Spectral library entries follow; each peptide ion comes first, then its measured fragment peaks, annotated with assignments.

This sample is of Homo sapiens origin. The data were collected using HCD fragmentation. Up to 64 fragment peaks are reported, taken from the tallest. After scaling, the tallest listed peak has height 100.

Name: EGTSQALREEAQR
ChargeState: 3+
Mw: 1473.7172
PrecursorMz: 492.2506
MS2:
486.768  100.0 y8++; 550.797  44.8 y9++; 594.315  42.7 y10++; 542.284  31.7 y9-NH3++; 451.248  29.0 y7++; 727.453  17.5;
632.301  15.9 y5+; 483.796  15.2; 645.340  14.1; 311.136  13.8; 394.704  13.8 y6++; 175.120  13.5 y1+;
585.803  12.9 y10-NH3++; 468.897  12.8; 169.062  7.6 b2-H2O+; 468.564  7.6; 270.110  7.3 b3-H2O+; 339.133  7.2;
239.151  7.1; 673.344  6.7 y12++; 374.215  6.5 y3+; 224.104  5.9; 644.835  5.8 y11++; 467.194  5.6;
129.103  5.5; 503.260  5.4 y4+; 541.795  5.4 y9-H2O++; 437.555  5.3; 576.795  5.1; 1000.513  4.9;
198.089  4.8 SQ-H2O internal; 483.303  4.7; 568.296  4.5; 585.308  4.0 y10-H2O++; 321.120  4.0; 242.114  3.9;
935.328  3.8; 478.255  3.8 y8-NH3++; 449.177  3.7; 391.202  3.7; 113.072  3.2; 216.098  3.0 SQ internal;
313.965  3.0; 212.878  2.8; 187.073  2.7 b2+; 149.103  1.9; 113.470  1.9
Probability: 99%

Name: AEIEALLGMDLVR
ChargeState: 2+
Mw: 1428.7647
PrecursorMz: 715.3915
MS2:
690.359  100.0 y6+; 803.443  70.9 y7+; 201.086  50.0 b2+; 987.564  43.2 y9+; 916.527  38.2 y8+; 1116.606  37.5 y10+;
314.170  36.0 b3+; 243.133  26.2 EI internal; 514.250  19.8 b5+; 175.119  19.2 y1+; 120.081  18.7; 215.138  18.3 EI-CO internal;
387.270  18.0 y3+; 136.075  16.3; 173.092  16.1 a2+; 143.117  14.1 LG-CO internal; 443.213  11.8 b4+; 102.055  11.7 imm(E);
1229.688  11.3 y11+; 633.336  10.0 y5+; 171.112  9.8 LG internal; 627.336  9.2 b6+; 401.163  7.9; 385.207  7.7;
427.253  7.3 IEAL internal; 502.296  7.0 y4+; 769.391  6.7; 1098.592  6.5 y10-H2O+; 225.123  6.3 EI-H2O internal; 197.128  6.2;
582.314  5.7; 425.201  5.6 b4-H2O+; 354.165  5.5 EIE-H2O internal; 286.176  4.9 a3+; 269.149  4.6; 486.254  4.5 a5+;
185.128  4.5 AL internal; 201.124  4.4; 110.071  4.3; 296.160  4.0 b3-H2O+; 409.244  4.0; 498.291  3.8;
235.108  3.8; 372.175  3.7 EIE internal; 272.124  3.7; 599.340  3.6 a6+; 1300.618  3.6; 300.154  3.4;
777.407  3.4; 1187.669  3.3; 702.409  3.3; 227.175  3.3 LL internal; 338.207  3.2; 283.144  3.2;
330.130  3.2; 367.196  3.2; 1299.614  3.1; 199.181  3.1 LL-CO internal; 868.453  3.1; 656.308  3.1;
939.490  3.0; 265.118  3.0; 343.232  3.0; 511.274  3.0
Probability: 99%

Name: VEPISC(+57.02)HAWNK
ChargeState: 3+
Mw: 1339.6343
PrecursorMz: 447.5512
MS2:
201.123  100.0 a2+; 183.149  70.8; 129.102  42.3 y1-H2O+; 902.395  37.6 y7+; 110.071  35.3 imm(H); 229.117  33.7 b2+;
159.076  28.4; 120.081  27.7; 102.055  24.3 imm(E); 682.383  23.1; 451.701  21.1 y7++; 147.112  20.0 y1+;
187.143  19.3; 181.139  19.2; 131.081  19.0 y2++; 185.164  19.0; 556.768  18.9 y9++; 536.348  18.8;
130.086  18.2 y1-NH3+; 371.514  18.0 y9+++; 211.144  16.7; 261.154  16.6 y2+; 664.407  16.1; 679.370  15.8;
136.076  15.7; 792.461  15.0; 456.163  13.9 SC(+57.02)HA internal; 903.386  13.3; 183.112  13.1; 665.389  12.8;
518.271  12.4 y4+; 105.066  11.2; 175.119  10.5; 508.240  10.4 y8++; 159.091  10.2 imm(W); 228.134  9.8;
244.165  9.6; 135.122  9.3; 735.451  9.2; 101.071  9.1; 655.331  9.0 y5+; 1015.459  8.4;
230.112  8.0; 385.128  5.8 SC(+57.02)H internal; 170.059  5.3; 612.284  5.1 y10-H2O++; 595.412  5.0; 143.118  5.0;
407.306  4.9; 262.151  4.9; 243.133  4.9; 173.128  4.8; 513.250  4.7; 245.128  4.6;
133.043  4.4 imm(C(cam)); 200.140  4.3; 129.066  4.1; 733.567  4.1; 647.377  4.1; 666.294  3.9;
438.253  3.9; 185.092  3.9; 213.159  3.9; 130.065  3.9
Probability: 99%

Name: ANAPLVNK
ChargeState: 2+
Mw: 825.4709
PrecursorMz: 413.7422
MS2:
570.360  100.0 y5+; 186.087  93.2 b2+; 641.397  44.4 y6+; 261.155  43.7 y2+; 473.307  29.1 y4+; 360.224  28.5 y3+;
169.061  25.3 b2-NH3+; 285.684  23.0 y5++; 129.102  18.7 y1-H2O+; 257.124  17.7 b3+; 141.066  17.0; 211.144  16.4 PL internal;
158.092  15.0 a2+; 309.155  12.3; 212.103  11.2; 147.113  9.5 y1+; 310.212  8.5 PLV internal; 226.118  8.1;
244.129  7.9 y2-NH3+; 424.254  7.6 PLVN internal; 240.097  7.1 b3-NH3+; 183.149  6.7 PL-CO internal; 738.413  6.6 y7-NH3+; 184.072  6.4;
755.438  6.2 y7+; 442.266  5.3; 282.181  5.2 APL internal; 337.150  4.8 b4-NH3+; 384.266  4.5; 553.336  4.4 y5-NH3+;
130.086  4.2 y1-NH3+; 425.239  4.0; 552.350  4.0; 243.145  3.9 y2-H2O+; 379.195  3.9; 602.321  3.8;
321.202  3.8 y6++; 381.249  3.8 APLV internal; 384.216  3.7; 353.254  3.5; 623.387  3.5; 396.223  3.4 NAPL internal;
136.076  3.3; 169.097  3.2 AP internal; 325.187  3.1; 303.177  3.1; 210.087  3.1; 450.227  3.0;
495.292  2.8; 185.165  2.8 LV-CO internal; 238.082  2.7; 239.113  2.6 b3-H2O+; 343.197  2.4 y3-NH3+; 152.034  2.4;
213.159  2.3 LV internal; 156.077  2.2; 624.382  2.2; 209.092  2.2; 214.119  2.1 VN internal; 568.345  2.1;
175.119  1.9; 600.315  1.9; 470.224  1.9; 422.240  1.8
Probability: 99%

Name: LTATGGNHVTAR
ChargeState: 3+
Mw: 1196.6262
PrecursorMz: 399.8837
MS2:
86.097  100.0 imm(L/I); 135.122  43.8; 110.072  27.3 imm(H); 89.098  26.3; 457.237  25.2 y9++ iso1; 145.097  24.3 TA-CO internal;
187.144  24.0 a2+; 456.737  21.7 y9++; 142.123  17.6; 406.212  16.9 y8++; 347.202  16.7 y3+; 446.271  16.3 y4+;
175.119  15.7 y1+; 811.413  14.5 y8+; 173.092  14.1 TA internal; 187.108  14.0; 224.170  13.2; 492.757  12.9 y10++ iso1;
197.128  12.1 b2-H2O+; 492.258  12.0 y10++; 360.198  11.9; 152.107  11.4; 153.133  11.2; 430.918  10.4;
84.081  10.2; 129.102  10.1; 421.583  9.6; 431.239  9.4; 232.175  9.1; 583.331  9.1 y5+;
136.106  8.2; 215.138  8.1 b2+; 104.053  8.0; 448.227  7.8 y9-NH3++; 447.728  7.5 y9-H2O++; 483.748  7.5 y10-NH3++;
913.467  7.4; 482.273  7.3; 136.076  7.0; 620.370  6.7; 185.165  6.6; 483.250  6.5 b6-H2O+;
912.454  6.3 y9+; 292.169  6.3 y5++; 100.076  6.3; 472.947  6.1; 84.045  6.0; 754.392  5.8 y7+;
169.133  3.5; 732.481  3.5; 155.081  3.4 TA-H2O internal; 120.081  3.4; 237.134  3.3 HV internal; 319.621  3.3;
397.207  3.2 y8-H2O++; 127.086  3.2; 533.774  3.1 y11-H2O++; 209.139  2.9 HV-CO internal; 101.071  2.9; 628.376  2.8;
474.738  2.6; 402.576  2.5; 171.112  2.4; 391.220  2.4
Probability: 99%